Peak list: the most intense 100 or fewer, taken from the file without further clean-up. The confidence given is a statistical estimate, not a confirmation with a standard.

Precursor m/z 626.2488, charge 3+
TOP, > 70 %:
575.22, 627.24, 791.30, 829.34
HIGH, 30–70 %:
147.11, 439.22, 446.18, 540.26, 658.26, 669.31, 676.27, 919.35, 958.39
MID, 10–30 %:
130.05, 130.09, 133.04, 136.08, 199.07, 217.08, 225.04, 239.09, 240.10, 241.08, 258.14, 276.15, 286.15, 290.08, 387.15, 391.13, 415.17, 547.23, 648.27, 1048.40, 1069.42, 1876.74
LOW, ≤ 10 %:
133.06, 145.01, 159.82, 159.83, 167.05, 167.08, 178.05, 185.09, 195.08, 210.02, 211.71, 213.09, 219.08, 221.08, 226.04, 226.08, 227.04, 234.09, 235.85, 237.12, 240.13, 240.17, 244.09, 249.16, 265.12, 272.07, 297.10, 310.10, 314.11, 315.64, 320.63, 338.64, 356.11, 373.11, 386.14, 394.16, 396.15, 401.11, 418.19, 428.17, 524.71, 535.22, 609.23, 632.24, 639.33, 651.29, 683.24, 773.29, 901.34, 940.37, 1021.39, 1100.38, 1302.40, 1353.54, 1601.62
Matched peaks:
147.11 → y1 +K
276.15 → y2 +E
439.22 → y3 +Y
540.26 → y4 +T
669.31 → y5 +E
829.34 → y6 +C(cam)
415.17 → y6(2+)
958.39 → y7 +E
286.15 → b2 +RE
446.18 → b3 +C(cam)
575.22 → b4 +E
676.27 → b5 +T
338.64 → b5(2+)
791.30 → b6 +D
396.15 → b6(2+)
919.35 → b7 +Q
1048.40 → b8 +E
524.71 → b8(2+)
130.09 → y1-NH3
258.14 → y2-H2O
651.29 → y5-H2O
940.37 → y7-H2O
1069.42 → y8-NH3
428.17 → b3-H2O
658.26 → b5-H2O
773.29 → b6-H2O
387.15 → b6-H2O(2+)
901.34 → b7-H2O
418.19 → a3
547.23 → a4
648.27 → a5
199.07 → TD-H2O internal
217.08 → TD internal
237.12 → TY-CO internal
244.09 → DQ internal
265.12 → TY internal
272.07 → EC(cam)-H2O internal
290.08 → EC(cam) internal
391.13 → C(cam)ET internal
394.16 → ETY internal
133.04 → immonium C(cam)
136.08 → immonium Y
Top candidate: REC(cam)ETDQEC(cam)ETYEK
ID confidence: 99%
Also possible: none found
Modifications: carbamidomethylation on C3 and carbamidomethylation on C9 | Calculated monoisotopic mass: 1875.7251 Da | Intensity explained: 74% | Bond coverage: 12 of 13 | Precursor neutral mass: 1875.725 Da | Residues the ladder does not order: R1-E2

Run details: The sample under study is from Homo sapiens. Experimental condition: material: cerebrospinal fluid. Digest: trypsin. The instrument was Q Exactive. Fragments with a clear isotope pattern were recalculated as singly charged ions.